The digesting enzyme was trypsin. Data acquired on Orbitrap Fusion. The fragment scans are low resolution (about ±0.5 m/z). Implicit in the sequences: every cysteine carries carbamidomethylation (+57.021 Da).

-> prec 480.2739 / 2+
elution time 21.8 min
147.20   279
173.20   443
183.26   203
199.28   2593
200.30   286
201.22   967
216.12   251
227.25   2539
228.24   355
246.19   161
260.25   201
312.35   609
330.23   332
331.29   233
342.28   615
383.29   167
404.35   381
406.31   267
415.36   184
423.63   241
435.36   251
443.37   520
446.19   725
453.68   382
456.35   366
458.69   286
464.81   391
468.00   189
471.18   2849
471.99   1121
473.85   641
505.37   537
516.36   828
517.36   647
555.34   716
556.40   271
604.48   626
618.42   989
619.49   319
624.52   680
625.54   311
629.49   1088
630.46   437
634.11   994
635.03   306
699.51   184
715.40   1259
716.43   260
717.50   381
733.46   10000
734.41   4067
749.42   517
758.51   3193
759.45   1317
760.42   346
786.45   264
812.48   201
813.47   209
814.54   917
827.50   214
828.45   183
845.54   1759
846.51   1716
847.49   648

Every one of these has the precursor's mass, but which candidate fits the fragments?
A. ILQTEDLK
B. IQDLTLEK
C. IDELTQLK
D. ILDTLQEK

D, that is, ILDTLQEK. Matched fragment ions of the b and y series: 8 for A, 4 for B, 6 for C and 12 for D.

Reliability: 0.99
Peak labels: 147.20 = y1 | 199.28 = a2 | 227.25 = b2 | 342.28 = b3 | 404.35 = y3 | 443.37 = b4 | 471.18 = prec-H2O++ | 556.40 = b5 | 618.42 = y5 | 619.49 = y5 isotope | 715.40 = y6-H2O | 733.46 = y6 | 734.41 = y6 isotope | 813.47 = b7 | 846.51 = y7 | 847.49 = y7 isotope